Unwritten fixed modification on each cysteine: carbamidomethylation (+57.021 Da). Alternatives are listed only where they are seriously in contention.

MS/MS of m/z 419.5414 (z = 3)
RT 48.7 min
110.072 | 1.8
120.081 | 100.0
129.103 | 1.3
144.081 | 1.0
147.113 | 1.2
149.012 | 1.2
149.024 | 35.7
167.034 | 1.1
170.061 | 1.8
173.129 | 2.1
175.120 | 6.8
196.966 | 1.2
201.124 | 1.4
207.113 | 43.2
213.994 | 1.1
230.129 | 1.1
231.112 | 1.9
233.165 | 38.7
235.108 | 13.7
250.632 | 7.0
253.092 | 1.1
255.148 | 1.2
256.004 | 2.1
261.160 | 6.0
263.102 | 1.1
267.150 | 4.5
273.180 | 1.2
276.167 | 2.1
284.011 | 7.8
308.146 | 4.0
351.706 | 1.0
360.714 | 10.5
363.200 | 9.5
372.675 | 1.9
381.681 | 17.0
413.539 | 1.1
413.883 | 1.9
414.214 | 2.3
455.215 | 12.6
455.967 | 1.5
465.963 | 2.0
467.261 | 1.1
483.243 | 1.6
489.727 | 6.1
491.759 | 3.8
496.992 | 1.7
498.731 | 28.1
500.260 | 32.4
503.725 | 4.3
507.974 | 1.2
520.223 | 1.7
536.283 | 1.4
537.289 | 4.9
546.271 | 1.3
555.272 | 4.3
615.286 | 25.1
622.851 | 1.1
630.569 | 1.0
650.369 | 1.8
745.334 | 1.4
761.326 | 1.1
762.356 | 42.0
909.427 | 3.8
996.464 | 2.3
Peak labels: [(175.120, "y1 +R"), (276.167, "y2 +T"), (363.200, "y3 +S"), (500.260, "y4 +H"), (250.632, "y4(2+)"), (615.286, "y5 +D"), (308.146, "y5(2+)"), (762.356, "y6 +F"), (381.681, "y6(2+)"), (909.427, "y7 +F"), (455.215, "y7(2+)"), (996.464, "y8 +S"), (498.731, "y8(2+)"), (555.272, "y9(2+) +L"), (261.160, "b2 +FL"), (745.334, "y6-NH3"), (372.675, "y6-H2O(2+)"), (489.727, "y8-H2O(2+)"), (546.271, "y9-H2O(2+)"), (233.165, "a2"), (413.539, "parent-H2O(3+)"), (173.129, "int. LS-CO"), (201.124, "int. LS"), (207.113, "int. SF-CO"), (235.108, "int. SF"), (253.092, "int. DH"), (263.102, "int. FD"), (110.072, "immonium H"), (120.081, "immonium F")]
Candidates:
  FLSFFDHSTR (near certain)
PTMs: none | Chemical formula: C59H81N15O16 | Theoretical neutral mass: 1255.5986 Da | Precursor error: +3.0 ppm | Intensity explained: 79% | Protein match: Cytoplasmic dynein 1 intermediate chain 2 (DYNC1I2, Q13409) | Residues: 222-231 | Organism: Homo sapiens | Observed mass: 1255.602 Da | Order taken from the database: none

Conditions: The sample was prepared from Homo sapiens. Fragmentation type: HCD.